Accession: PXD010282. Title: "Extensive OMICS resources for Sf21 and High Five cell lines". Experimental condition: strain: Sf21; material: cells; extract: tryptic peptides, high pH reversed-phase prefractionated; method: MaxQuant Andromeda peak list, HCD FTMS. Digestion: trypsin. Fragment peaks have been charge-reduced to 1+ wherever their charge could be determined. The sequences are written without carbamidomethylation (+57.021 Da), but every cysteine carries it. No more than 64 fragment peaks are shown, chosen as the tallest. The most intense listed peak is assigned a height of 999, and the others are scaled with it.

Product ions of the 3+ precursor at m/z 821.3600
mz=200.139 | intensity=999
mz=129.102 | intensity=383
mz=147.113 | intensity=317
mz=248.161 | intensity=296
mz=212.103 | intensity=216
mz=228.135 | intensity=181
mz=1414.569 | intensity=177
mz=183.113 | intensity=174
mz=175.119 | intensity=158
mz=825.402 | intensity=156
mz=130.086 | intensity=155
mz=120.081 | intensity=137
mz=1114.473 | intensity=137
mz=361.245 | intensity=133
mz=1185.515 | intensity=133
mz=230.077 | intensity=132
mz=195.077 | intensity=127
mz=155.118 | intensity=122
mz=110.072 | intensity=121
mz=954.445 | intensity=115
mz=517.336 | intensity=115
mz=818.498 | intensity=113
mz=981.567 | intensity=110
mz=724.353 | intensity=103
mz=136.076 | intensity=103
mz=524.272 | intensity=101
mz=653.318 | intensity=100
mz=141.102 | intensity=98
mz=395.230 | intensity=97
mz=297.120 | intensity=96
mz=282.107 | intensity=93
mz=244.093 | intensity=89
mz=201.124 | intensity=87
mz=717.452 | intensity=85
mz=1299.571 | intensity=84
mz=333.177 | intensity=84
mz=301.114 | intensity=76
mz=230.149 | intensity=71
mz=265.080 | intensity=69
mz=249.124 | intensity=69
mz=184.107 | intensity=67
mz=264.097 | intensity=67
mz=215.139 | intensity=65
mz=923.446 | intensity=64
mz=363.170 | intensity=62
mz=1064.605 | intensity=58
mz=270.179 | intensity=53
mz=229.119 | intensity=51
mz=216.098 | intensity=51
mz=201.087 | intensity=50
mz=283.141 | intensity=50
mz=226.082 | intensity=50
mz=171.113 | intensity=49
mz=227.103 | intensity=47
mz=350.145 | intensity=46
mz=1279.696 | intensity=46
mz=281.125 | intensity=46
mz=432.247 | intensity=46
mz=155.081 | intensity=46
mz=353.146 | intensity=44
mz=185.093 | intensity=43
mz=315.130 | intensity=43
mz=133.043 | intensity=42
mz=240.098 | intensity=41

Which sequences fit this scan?
- (ac)-M(ox)SEVSTKNIDNACETAEEFTK, probability 0.98

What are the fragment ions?
120.081 → Imm-F
129.102 → y(1)-H2O
130.086 → y(1)-NH3
133.043 → Imm-C(cam)
147.113 → y(1)
230.149 → y(2)-H2O
248.161 → y(2)
301.114 → DNA internal
395.230 → y(3)
524.272 → y(4)
653.318 → y(5)
724.353 → y(6)
825.402 → y(7)
954.445 → y(8)
1114.473 → y(9)
1185.515 → y(10)
1299.571 → y(11)
1414.569 → y(12)